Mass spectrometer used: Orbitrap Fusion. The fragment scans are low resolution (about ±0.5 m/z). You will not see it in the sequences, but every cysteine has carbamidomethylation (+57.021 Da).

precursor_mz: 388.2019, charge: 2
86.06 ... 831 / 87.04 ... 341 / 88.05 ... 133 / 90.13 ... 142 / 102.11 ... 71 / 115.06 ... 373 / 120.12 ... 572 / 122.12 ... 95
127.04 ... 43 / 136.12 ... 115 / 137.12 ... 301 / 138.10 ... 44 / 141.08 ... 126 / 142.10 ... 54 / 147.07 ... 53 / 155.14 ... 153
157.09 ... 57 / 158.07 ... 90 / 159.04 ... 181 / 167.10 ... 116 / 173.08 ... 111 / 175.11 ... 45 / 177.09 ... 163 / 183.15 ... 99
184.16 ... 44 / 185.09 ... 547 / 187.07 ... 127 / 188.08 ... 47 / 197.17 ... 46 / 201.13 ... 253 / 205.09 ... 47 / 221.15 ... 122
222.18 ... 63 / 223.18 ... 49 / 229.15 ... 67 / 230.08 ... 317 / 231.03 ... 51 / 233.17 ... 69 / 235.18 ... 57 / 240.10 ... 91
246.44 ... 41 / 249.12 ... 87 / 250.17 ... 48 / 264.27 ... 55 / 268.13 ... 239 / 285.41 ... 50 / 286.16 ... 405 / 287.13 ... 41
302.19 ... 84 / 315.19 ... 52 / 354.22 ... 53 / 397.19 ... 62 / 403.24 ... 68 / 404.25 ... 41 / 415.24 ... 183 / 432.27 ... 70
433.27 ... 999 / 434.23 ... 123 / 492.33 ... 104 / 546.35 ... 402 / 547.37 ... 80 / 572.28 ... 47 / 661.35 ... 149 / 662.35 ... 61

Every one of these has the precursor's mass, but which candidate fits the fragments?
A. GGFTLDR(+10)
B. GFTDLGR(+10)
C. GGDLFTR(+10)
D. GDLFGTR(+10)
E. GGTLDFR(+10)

C, peptide GGDLFTR(+10).

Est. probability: 0.99
Fragment matches:
y3	433.27
immonium L/I	86.06
immonium F	120.12
y1	185.09
y2	286.16
y4	546.35
b2	115.06
b3	230.08
y2-H2O	268.13
y3-H2O	415.24
y5	661.35
y3 13C	434.23
y1-H2O	167.10
y4 13C	547.37
y5 13C	662.35
a4	315.19